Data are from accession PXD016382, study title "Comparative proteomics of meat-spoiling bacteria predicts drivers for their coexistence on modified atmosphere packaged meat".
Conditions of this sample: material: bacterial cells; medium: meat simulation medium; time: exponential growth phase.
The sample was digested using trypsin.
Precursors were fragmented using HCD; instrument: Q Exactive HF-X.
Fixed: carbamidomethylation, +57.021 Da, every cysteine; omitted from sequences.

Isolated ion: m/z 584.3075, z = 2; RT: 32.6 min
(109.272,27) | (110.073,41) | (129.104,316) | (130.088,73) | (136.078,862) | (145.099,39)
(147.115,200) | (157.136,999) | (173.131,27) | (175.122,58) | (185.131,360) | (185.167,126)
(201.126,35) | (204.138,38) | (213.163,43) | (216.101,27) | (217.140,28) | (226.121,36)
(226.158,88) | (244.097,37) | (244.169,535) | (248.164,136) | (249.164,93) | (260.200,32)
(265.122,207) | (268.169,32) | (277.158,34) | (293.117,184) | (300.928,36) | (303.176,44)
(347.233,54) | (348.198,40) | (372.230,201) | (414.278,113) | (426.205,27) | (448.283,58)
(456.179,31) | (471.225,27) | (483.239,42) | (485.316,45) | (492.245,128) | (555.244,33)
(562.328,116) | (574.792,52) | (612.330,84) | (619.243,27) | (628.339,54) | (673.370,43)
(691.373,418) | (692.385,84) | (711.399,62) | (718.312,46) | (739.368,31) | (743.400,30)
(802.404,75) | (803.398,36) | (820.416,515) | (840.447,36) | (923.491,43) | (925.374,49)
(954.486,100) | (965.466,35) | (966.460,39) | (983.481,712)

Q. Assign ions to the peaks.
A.
y(1) +K 147.115
y(2) +T 248.164
y(3) +V 347.233
y(4) +T 448.283
y(5) +N 562.328
y(6) +E 691.373
y(7) +E 820.416
y(8) +Y 983.481
y(8) 2+ 492.245
b(2) +AL 185.131
b(3) +Y 348.198
y(1)-H2O 129.104
y(1)-NH3 130.088
y(7)-H2O 802.404
y(8)-H2O 965.466
y(8)-NH3 966.460
y(8)-H2O 2+ 483.239
a(2) 157.136
TV-CO internal 173.131
TV internal 201.126
NT internal 216.101
EN internal 244.097
LY-CO internal 249.164
YE-CO internal 265.122
LY internal 277.158
YE internal 293.117
imm Y 136.078

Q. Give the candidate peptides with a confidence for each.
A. ALYEENTVTK
Match confidence: 99%